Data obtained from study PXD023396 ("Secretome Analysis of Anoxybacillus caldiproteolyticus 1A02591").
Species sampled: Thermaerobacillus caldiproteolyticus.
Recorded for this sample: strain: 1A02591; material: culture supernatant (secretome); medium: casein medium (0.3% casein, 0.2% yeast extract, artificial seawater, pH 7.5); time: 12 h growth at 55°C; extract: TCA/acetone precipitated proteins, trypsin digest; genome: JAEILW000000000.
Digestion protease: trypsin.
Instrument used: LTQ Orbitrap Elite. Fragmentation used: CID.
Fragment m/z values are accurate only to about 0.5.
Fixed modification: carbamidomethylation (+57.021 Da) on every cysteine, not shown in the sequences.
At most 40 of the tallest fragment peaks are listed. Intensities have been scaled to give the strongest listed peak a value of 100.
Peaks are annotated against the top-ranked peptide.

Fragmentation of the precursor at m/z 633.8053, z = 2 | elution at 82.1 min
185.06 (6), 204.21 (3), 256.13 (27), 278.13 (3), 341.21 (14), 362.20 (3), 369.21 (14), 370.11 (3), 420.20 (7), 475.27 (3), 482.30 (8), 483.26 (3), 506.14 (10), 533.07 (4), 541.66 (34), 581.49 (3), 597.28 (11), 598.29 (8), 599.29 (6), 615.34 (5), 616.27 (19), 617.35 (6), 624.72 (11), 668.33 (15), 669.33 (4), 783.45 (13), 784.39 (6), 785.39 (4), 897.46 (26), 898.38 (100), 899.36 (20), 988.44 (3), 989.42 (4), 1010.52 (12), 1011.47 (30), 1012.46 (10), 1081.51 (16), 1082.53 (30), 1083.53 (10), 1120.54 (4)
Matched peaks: 278.13 -> y2 | 482.30 -> y4 | 597.28 -> y5 | 668.33 -> y6 | 783.45 -> y7 | 898.38 -> y8 | 1011.47 -> y9 | 506.14 -> y9^2+ | 1082.53 -> y10 | 541.66 -> y10^2+ | 185.06 -> b2 | 256.13 -> b3 | 369.21 -> b4 | 599.29 -> b6 | 785.39 -> b8 | 989.42 -> b10 | 1120.54 -> b11 | 341.21 -> a4 | 624.72 -> parent-H2O^2+ | 370.11 -> b4 isotope | 483.26 -> y4 isotope | 669.33 -> y6 isotope | 784.39 -> y7 isotope | 899.36 -> y8 isotope | 1012.46 -> y9 isotope | 1083.53 -> y10 isotope
Putative IDs:
* ALALN(deam)DADGFMK [0.85]
Modifications: deamidation on N5 | Molecular formula: C55H87N13O19S | Calculated mass: 1265.5962 Da | Precursor mass error: -0.1 ppm | Explained intensity: 77% | Cleavages seen: 9 of 11 | Stretches of unproven order: A1-L2, G9-F10